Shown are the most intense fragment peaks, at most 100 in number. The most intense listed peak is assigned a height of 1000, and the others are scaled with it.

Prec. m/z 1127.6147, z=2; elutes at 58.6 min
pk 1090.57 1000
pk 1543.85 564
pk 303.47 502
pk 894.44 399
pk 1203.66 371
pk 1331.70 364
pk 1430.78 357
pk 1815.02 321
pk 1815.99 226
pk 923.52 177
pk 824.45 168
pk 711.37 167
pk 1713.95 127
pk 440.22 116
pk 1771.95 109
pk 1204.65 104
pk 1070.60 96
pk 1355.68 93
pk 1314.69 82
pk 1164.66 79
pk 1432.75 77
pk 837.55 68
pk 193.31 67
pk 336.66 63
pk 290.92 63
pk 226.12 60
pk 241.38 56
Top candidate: DPQVTGILVQLPVPEHINER [90%]
Modified residues: none | Calculated monoisotopic mass: 2253.2117 Da | Mass error: +1.4 ppm | Explained intensity: 74% | Bonds covered: 8 of 19 | Source protein: Bifunctional methylenetetrahydrofolate dehydrogenase/cyclohydrolase, mitochondrial (Nmdmc, Q04448) | Measured neutral mass: 2253.215 Da | Stretches of unproven order: D1-V4, G6-I7, P12-V13, P14-R20
Peaks accounted for:
226.12,PQ internal
440.22,b4
711.37,b7
824.45,b8
894.44,y7
923.52,b9
1090.57,y9
1164.66,b11
1203.66,y10
1314.69,y11-NH3
1331.70,y11
1430.78,y12
1543.85,y13
1713.95,y15
1815.02,y16

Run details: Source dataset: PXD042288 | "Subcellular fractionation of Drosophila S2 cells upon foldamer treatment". Sample species: Drosophila melanogaster. The sample: material: cultured cells; medium: Schneider's Drosophila medium; time: 48 h. Proteolysis: trypsin. For these measurements the instrument was Q Exactive HF and fragmentation was done by HCD.